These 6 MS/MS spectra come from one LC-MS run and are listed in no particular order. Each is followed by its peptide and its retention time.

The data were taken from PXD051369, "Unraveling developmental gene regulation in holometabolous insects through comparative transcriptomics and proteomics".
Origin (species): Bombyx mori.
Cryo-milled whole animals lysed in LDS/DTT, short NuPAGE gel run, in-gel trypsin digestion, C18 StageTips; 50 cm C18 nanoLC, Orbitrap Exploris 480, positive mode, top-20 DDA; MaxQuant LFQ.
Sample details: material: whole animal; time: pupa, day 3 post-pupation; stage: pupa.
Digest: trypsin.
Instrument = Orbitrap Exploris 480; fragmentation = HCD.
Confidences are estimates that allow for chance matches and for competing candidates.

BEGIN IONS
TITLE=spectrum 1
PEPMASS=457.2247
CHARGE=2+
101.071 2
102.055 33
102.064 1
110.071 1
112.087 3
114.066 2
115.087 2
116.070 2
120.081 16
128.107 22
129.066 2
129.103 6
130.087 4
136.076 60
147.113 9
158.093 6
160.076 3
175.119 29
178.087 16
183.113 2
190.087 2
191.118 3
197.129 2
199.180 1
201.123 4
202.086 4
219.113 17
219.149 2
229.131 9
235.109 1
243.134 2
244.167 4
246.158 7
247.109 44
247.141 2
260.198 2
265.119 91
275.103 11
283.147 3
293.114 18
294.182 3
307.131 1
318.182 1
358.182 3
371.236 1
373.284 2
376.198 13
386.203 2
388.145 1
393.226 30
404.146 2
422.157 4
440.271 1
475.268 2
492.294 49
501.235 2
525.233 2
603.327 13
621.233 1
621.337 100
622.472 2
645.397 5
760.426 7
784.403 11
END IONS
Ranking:
1. (ac)-SYEVFAR 85%
Fragment matches: 102.06: a1 | 112.09: immonium R-NH3 | 120.08: immonium F | 136.08: immonium Y | 158.09: y1-NH3 | 175.12: y1 | 191.12: internal FA-CO | 219.11: internal FA | 229.13: y2-NH3 | 246.16: y2 | 265.12: a2 | 275.10: b2-H2O | 293.11: b2 | 318.18: internal VFA | 376.20: y3-NH3 | 393.23: y3 | 404.15: b3-H2O | 422.16: b3 | 475.27: y4-NH3 | 492.29: y4 | 603.33: y5-H2O | 621.34: y5 | 784.40: y6
tR = 70.0 min

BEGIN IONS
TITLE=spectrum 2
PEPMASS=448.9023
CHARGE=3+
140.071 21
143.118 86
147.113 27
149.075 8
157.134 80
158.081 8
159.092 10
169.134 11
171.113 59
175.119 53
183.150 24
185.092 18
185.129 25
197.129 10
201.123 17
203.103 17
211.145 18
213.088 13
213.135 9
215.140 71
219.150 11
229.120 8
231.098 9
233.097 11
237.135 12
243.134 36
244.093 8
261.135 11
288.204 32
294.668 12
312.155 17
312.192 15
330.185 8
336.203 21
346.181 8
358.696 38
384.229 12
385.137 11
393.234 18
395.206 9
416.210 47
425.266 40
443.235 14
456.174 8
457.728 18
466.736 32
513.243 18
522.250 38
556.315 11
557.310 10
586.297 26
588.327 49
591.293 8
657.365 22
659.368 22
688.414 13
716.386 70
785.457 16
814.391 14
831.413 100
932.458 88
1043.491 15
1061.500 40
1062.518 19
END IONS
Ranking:
1. VAIETN(deam)GAYHLR 99%
Fragment matches: 143.12: a2 | 157.13: internal AI-CO | 171.11: b2 | 175.12: y1 | 185.13: internal AI | 203.10: internal ET-CO | 213.09: internal ET-H2O | 213.14: y3++ | 215.14: internal IE-CO | 231.10: internal ET | 243.13: internal IE | 244.09: internal N(deam)GA | 288.20: y2 | 294.67: y4++ | 330.19: y5++ | 358.70: y6++ | 416.21: y7++ | 425.27: y3 | 457.73: y8-H2O++ | 466.74: y8++ | 522.25: y9-H2O++ | 588.33: y4 | 659.37: y5 | 716.39: y6 | 814.39: y7-NH3 | 831.41: y7 | 932.46: y8 | 1043.49: y9-H2O | 1061.50: y9
tR = 56.6 min

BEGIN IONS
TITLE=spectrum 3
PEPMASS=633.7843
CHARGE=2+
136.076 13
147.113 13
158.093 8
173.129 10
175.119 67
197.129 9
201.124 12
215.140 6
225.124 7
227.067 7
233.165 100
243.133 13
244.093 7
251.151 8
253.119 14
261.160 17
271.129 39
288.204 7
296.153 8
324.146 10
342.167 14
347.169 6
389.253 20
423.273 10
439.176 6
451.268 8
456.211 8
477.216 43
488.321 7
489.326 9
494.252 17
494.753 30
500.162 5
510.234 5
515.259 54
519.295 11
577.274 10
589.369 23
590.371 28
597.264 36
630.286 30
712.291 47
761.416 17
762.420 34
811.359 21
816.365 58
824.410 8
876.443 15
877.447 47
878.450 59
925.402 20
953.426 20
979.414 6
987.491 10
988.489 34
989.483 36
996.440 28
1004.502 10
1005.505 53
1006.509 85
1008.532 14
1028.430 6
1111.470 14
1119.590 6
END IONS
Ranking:
1. (ac)-LDANVDSYGDR 85%
Fragment matches: 136.08: immonium Y | 158.09: y1-NH3 | 175.12: y1 | 243.13: a2 | 253.12: b2-H2O | 271.13: b2 | 342.17: b3 | 347.17: y3 | 456.21: b4 | 510.23: y4 | 597.26: y5 | 712.29: y6 | 811.36: y7 | 925.40: y8 | 979.41: y9-NH3 | 996.44: y9 | 1111.47: y10
tR = 64.6 min

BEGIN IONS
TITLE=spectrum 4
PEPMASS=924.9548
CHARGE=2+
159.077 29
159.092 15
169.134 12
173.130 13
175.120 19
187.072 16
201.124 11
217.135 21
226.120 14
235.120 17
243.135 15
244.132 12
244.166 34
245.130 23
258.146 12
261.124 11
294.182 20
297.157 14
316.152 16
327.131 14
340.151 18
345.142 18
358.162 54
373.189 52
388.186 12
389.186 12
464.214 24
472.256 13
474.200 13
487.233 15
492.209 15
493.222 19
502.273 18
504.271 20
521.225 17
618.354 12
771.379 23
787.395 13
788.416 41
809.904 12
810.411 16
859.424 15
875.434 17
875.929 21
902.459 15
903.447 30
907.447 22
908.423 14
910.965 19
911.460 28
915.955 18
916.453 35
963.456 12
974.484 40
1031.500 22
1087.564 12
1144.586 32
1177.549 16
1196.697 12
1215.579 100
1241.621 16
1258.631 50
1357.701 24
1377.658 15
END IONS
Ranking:
1. SAEGFVNGLAN(deam)GNLDIEK 98%
Fragment matches: 159.08: b2 | 258.15: y2-H2O | 327.13: b4-H2O | 340.15: internal DIE-H2O | 345.14: b4 | 358.16: internal DIE | 464.21: a5 | 474.20: b5-H2O | 492.21: b5 | 504.27: y4 | 788.42: y7 | 875.43: b9 | 903.45: y8 | 915.96: precursor-H2O++ | 916.45: precursor-NH3++ | 974.48: y9 | 1087.56: y10 | 1144.59: y11 | 1258.63: y12 | 1357.70: y13
tR = 93.5 min

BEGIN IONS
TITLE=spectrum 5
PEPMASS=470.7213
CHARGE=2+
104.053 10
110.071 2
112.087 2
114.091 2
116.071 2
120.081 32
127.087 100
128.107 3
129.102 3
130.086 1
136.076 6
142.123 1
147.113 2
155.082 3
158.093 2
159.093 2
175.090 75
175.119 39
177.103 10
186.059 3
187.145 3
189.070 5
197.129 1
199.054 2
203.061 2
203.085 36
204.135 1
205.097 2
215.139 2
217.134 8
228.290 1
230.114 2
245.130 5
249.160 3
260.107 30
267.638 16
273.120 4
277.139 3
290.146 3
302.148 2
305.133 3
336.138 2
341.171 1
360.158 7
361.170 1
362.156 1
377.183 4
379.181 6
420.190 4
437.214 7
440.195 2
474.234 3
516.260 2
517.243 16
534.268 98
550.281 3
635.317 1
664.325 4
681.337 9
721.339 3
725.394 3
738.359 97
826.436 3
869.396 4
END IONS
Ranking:
1. AMGFPFDR 99%
Fragment matches: 104.05: immonium M | 112.09: immonium R-NH3 | 120.08: immonium F | 158.09: y1-NH3 | 175.09: a2 | 175.12: y1 | 177.10: internal GF-CO | 189.07: internal MG | 203.09: b2 | 205.10: internal GF | 217.13: internal FP-CO | 245.13: internal FP | 260.11: b3 | 267.64: y4++ | 273.12: y2-NH3 | 290.15: y2 | 302.15: internal GFP | 336.14: internal MGF | 341.17: y5++ | 360.16: internal PFD | 361.17: y6-NH3++ | 420.19: y3-NH3 | 437.21: y3 | 516.26: y4-H2O | 517.24: y4-NH3 | 534.27: y4 | 681.34: y5 | 721.34: y6-NH3 | 738.36: y6 | 869.40: y7
tR = 81.2 min

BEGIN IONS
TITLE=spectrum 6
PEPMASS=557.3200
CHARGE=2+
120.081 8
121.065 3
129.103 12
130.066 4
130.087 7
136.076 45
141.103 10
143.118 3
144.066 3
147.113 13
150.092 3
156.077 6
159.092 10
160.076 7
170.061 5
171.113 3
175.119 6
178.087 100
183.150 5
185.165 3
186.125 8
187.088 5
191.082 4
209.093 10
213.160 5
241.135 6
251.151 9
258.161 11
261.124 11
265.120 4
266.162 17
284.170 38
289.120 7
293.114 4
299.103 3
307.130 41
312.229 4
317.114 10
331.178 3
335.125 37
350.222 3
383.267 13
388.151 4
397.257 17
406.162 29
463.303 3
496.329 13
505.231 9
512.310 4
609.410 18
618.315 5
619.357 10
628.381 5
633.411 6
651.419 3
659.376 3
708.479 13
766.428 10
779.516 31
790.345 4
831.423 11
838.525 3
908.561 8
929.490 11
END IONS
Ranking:
1. (ac)-YEAVIVIHK 90%
Fragment matches: 129.10: y1-H2O | 130.09: y1-NH3 | 136.08: immonium Y | 143.12: internal AV-CO | 147.11: y1 | 171.11: internal AV | 178.09: a1 | 185.17: internal VI-CO | 213.16: internal VI | 251.15: internal IH | 266.16: y2-H2O | 284.17: y2 | 307.13: a2 | 312.23: internal VIV | 317.11: b2-H2O | 335.13: b2 | 350.22: internal VIH | 383.27: internal AVIV | 388.15: b3-H2O | 397.26: y3 | 406.16: b3 | 463.30: internal IVIH | 496.33: y4 | 505.23: b4 | 609.41: y5 | 618.32: b5 | 708.48: y6 | 779.52: y7 | 908.56: y8
tR = 79.1 min